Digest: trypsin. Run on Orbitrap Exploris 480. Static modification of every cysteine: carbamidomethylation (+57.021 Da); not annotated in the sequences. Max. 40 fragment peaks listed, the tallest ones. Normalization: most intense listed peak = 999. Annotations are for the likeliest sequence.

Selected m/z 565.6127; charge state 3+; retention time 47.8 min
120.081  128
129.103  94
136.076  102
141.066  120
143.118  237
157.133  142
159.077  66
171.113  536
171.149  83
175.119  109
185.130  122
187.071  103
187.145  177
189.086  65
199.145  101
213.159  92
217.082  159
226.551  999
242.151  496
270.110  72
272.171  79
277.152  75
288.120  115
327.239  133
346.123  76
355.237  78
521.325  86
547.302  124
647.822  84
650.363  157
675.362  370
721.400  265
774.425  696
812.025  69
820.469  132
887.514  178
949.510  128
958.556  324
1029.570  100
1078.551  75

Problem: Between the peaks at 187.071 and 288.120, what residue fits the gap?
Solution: The difference is 101.049, which corresponds to threonine (T), residue mass 101.048.

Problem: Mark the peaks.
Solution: 175.119 y1 +R, 521.325 y4 +FKA, 650.363 y5 +E, 721.400 y6 +A, 820.469 y7 +V, 949.510 y8 +E, 1078.551 y9 +E, 647.822 y11²⁺ +TD, 187.071 b2 +AD, 288.120 b3 +T, 270.110 b3-H2O, 159.077 a2, 346.123 internal TDE, 120.081 immonium F

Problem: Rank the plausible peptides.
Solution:
1. ADTLTDEEVAEFKAR 99%
Apparently also in the isolation window: VAAIVQQFPR (2+, m/z 564.83): 171.113 b2, 242.151 b3, 272.171 y2, 355.237 b4, 547.302 y4, 675.362 y5, 774.425 y6, 887.514 y7